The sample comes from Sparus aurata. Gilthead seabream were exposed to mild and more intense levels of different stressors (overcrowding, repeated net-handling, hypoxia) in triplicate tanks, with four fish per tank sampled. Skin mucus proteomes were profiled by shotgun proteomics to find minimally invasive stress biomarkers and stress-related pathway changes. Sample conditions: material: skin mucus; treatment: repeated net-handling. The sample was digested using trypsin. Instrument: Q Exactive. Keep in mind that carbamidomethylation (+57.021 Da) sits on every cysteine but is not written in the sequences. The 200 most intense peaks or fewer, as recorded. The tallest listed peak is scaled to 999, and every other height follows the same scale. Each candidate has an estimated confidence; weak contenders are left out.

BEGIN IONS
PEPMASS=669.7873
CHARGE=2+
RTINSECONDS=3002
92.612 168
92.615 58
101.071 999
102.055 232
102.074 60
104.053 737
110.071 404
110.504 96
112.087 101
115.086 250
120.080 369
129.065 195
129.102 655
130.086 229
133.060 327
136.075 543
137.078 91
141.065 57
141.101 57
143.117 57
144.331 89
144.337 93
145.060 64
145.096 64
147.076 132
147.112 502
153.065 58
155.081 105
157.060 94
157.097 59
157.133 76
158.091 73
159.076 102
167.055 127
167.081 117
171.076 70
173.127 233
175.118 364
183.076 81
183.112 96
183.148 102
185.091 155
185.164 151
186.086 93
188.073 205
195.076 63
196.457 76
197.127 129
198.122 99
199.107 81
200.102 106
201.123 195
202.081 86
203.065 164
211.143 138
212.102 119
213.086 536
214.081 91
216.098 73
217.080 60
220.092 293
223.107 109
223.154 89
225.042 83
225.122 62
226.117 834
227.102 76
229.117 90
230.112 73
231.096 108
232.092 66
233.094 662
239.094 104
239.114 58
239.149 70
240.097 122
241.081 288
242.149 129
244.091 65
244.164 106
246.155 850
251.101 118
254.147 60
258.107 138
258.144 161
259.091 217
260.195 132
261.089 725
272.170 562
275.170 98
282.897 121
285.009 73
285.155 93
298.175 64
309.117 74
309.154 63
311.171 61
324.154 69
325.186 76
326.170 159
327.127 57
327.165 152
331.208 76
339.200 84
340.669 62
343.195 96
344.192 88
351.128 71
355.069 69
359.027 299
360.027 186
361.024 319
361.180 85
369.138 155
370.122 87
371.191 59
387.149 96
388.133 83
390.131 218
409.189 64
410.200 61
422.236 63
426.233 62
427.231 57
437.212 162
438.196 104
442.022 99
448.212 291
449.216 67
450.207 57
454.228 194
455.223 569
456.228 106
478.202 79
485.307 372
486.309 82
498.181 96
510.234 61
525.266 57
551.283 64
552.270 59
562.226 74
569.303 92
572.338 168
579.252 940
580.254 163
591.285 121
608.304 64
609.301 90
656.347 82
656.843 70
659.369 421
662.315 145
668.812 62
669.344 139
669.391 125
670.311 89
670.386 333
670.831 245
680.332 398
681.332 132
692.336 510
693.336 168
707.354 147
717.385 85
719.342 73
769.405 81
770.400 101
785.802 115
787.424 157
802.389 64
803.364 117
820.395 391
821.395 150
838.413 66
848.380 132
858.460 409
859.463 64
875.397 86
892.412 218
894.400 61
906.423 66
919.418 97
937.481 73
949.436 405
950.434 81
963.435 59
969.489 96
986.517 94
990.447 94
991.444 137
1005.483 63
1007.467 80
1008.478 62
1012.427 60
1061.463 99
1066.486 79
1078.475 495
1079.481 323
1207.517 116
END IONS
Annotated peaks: y(1) +R = 175.118, y(2) +A = 246.155, y(3) +D = 361.180, y(4) +S = 448.212, y(5) +M = 579.252, y(6) +I = 692.336, y(7) +Q = 820.395, y(8) +E = 949.436, y(9) +E = 1078.475, y(10) +E = 1207.517, b(2) +ME = 261.089, b(3) +E = 390.131, y(1)-NH3 = 158.091, y(5)-NH3 = 562.226, y(7)-H2O = 802.389, y(7)-NH3 = 803.364, a(2) = 233.094, internal-EEQ-H2O = 369.138, internal-EEE-H2O = 370.122, internal-EQI = 371.191, internal-EEQ = 387.149, internal-EEE = 388.133, immonium Q = 101.071, immonium E = 102.055, immonium M = 104.053, immonium R-NH3 = 112.087, immonium Q isotope = 102.074, y(4) isotope = 449.216, y(5) isotope = 580.254, y(6) isotope = 693.336, y(7) isotope = 821.395, y(8) isotope = 950.434, y(9) isotope = 1079.481
First choice: MEEEQIMSDAR
Estimated probability: 99%
Also possible: none close
Modifications: none; Elemental formula: C52H87N15O22S2; Theoretical neutral mass: 1337.5592 Da; Precursor error: +0.7 ppm; Protein match: Protein phosphatase 1 regulatory subunit (ppp1r12c, A0A671TMA3); Location: 221-231; Residues the ladder does not order: none